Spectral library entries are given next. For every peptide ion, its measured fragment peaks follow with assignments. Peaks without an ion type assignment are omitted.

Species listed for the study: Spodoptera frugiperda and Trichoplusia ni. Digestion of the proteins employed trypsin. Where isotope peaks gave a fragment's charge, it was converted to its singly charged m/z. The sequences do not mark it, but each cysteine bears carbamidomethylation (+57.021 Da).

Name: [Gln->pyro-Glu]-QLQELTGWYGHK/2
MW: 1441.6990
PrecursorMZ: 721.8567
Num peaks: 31
147.113 5 y(1)
159.092 2 imm W
195.088 7 internal GH
197.129 14 a(2)
215.138 4 internal LT
225.124 15 b(2)
240.098 2 internal QE-18
242.150 5 internal LQ
258.109 33 internal QE
266.161 5 y(2)-18
284.173 11 y(2)
325.186 5 a(3)
341.194 25 y(3)
353.182 79 b(3)
371.194 2 internal LQE
465.197 2 b(4)-17
482.223 50 b(4)
504.257 29 y(4)
600.797 5 y(10)-18^2
690.335 13 y(5)
696.357 8 b(6)
713.347 2 precursor-17^2
735.368 2 b(7)-18
747.360 60 y(6)
830.401 5 y(7)-18
848.406 100 y(7)
943.475 5 y(8)-18
961.491 46 y(8)
1072.522 11 y(9)-18
1090.529 33 y(9)
1201.554 8 y(10)-17
Assignment confidence: confident, 99%